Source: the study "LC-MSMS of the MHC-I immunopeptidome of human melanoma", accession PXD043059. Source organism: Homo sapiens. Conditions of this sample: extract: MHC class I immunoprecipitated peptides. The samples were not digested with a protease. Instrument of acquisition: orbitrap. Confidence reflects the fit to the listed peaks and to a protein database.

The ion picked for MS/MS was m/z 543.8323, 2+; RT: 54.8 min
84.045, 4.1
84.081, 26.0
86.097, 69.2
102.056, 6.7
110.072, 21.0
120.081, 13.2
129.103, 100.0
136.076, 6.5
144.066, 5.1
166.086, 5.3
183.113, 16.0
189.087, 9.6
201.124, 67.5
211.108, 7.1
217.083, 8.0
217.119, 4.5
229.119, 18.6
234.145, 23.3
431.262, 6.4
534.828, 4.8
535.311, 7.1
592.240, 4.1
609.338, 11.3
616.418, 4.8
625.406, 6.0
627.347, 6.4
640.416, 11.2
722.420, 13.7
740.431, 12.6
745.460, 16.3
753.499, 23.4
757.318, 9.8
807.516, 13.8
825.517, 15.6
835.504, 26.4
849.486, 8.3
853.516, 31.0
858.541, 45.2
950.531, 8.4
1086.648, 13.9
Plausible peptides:
#1 EVIERLIKS	near certain
Mass error: +5.1 ppm
Matched intensity: 60%
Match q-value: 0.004
From protein: Dynamin-1-like protein (DNM1L, O00429)
Observed mass: 1085.650 Da
Stretches of unproven order: E1-V2, K8-S9
Identified fragments: 234.15: y2; 616.42: y5; 745.46: y6; 858.54: y7; 229.12: b2; 627.35: b5; 740.43: b6; 853.52: b7; 217.12: y2-NH3; 211.11: b2-H2O; 609.34: b5-H2O; 722.42: b6-H2O; 835.50: b7-H2O; 102.06: a1; 201.12: a2; 825.52: a7; 534.83: parent-H2O(2+); 1086.65: parent; 84.05: E-H2O immonium; 84.08: K-NH3 immonium; 86.10: L/I immonium